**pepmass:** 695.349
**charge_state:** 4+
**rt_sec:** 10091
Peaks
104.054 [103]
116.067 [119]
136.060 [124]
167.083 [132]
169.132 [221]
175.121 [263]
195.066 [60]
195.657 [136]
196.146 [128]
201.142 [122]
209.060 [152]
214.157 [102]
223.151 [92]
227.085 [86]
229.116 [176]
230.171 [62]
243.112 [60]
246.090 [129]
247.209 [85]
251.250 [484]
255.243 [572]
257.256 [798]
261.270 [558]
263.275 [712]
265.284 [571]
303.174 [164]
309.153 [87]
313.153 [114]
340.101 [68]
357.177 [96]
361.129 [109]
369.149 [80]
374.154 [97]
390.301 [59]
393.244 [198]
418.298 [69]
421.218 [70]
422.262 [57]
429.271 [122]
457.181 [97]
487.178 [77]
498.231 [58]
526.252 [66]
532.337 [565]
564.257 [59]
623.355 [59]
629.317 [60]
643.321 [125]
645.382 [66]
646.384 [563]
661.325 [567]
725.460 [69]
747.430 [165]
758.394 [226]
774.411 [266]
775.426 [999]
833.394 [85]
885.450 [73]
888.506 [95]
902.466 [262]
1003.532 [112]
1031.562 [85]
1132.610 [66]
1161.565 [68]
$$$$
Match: (+304.21)-INNEIDQLMNQMQQIETQQR
Match confidence: secure
Share of listed intensity explained: 39%; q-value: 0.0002; Source protein: Structural maintenance of chromosomes protein (Smc3, A0A9J7FPC2); Location: 707-726; Taxon: Cricetulus griseus; Observed mass: 2777.367 Da
Annotation:
775.426  b4
661.325  y5
532.337  b2
646.384  b3
774.411  y6
175.121  y1
902.466  y7
758.394  b4-NH3
747.430  a4
303.174  y2
643.321  y5-H2O
1003.532  b6
104.054  immonium M
357.177  internal NEI
888.506  b5
885.450  y7-NH3
418.298  b1
1161.565  y9
390.301  a1

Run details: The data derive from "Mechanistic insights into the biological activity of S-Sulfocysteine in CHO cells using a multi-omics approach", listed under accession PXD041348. Sample from Cricetulus griseus. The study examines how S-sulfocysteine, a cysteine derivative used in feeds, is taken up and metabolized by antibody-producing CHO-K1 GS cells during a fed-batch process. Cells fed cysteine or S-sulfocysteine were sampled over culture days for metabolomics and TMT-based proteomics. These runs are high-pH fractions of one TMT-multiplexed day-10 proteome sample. Digested with trypsin. Tandem mass spectra were obtained on timsTOF Pro.